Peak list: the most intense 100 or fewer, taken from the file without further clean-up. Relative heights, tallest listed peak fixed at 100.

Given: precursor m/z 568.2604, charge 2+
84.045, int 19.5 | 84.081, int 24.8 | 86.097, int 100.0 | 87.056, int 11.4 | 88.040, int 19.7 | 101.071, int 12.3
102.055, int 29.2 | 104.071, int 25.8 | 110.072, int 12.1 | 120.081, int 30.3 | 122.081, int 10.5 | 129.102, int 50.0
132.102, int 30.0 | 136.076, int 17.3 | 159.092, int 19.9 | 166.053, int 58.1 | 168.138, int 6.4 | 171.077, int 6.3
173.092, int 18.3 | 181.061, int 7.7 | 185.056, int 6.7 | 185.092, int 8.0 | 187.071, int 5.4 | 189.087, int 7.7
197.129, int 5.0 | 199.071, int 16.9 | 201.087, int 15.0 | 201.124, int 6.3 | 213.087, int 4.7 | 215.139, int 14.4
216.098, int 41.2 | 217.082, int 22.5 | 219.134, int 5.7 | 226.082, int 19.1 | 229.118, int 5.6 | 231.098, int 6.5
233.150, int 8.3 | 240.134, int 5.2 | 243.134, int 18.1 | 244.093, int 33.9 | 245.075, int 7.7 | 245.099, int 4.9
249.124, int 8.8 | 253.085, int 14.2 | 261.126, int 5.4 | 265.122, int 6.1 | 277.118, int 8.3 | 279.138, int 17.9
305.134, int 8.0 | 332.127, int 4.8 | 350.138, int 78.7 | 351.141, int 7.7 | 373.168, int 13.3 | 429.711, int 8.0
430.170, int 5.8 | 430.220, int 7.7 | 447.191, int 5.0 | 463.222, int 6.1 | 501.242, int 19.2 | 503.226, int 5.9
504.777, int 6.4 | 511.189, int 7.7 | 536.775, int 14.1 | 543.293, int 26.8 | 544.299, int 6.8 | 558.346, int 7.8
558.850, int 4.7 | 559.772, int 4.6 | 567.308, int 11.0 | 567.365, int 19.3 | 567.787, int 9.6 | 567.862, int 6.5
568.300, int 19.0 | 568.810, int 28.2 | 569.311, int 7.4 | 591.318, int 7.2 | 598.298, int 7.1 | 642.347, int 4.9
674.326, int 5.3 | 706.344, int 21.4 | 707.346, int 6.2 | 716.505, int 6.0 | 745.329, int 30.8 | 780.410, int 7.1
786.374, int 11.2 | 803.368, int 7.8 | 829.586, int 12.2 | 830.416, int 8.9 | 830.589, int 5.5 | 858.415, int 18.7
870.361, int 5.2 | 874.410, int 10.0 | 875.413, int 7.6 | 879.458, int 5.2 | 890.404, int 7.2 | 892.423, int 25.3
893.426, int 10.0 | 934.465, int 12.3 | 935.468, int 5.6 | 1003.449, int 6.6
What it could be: {"NEWDKIPSM[+15.9949]": 0.99}
Modifications: oxidation on M9 | Formula: C49H74N12O17S | Calculated mass: 1134.5016 Da | Mass error: +4.1 ppm | Bond coverage: 7 of 8 | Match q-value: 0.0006 | Protein: Kelch-like protein 21 (KLHL21, Q9UJP4) | Residues: 490-498 | Organism: Homo sapiens
Interpreted peaks: 166.053 = y1 +M[+15.9949] | 253.085 = y2 +S | 350.138 = y3 +P | 463.222 = y4 +I | 591.318 = y5 +K | 706.344 = y6 +D | 892.423 = y7 +W | 244.093 = b2 +NE | 430.170 = b3 +W | 786.374 = b6 +DKI | 189.087 = y2-CH4SO | 332.127 = y3-H2O | 642.347 = y6-CH4SO | 874.410 = y7-H2O | 1003.449 = y8-H2O | 226.082 = b2-H2O | 87.056 = a1 | 216.098 = a2 | 543.293 = WDKI internal | 84.045 = E-H2O immonium | 84.081 = K-NH3 immonium | 86.097 = L/I immonium | 88.040 = D immonium | 102.055 = E immonium | 159.092 = W immonium | 245.099 = b2 isotope | 351.141 = y3 isotope | 544.299 = WDKI internal isotope | 707.346 = y6 isotope | 875.413 = y7-H2O isotope | 893.426 = y7 isotope

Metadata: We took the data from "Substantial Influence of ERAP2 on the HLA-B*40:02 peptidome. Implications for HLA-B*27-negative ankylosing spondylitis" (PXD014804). The sample was sourced from Homo sapiens. No protease step here; the peptides were measured undigested. Acquisition details: instrument Q Exactive, fragmentation HCD.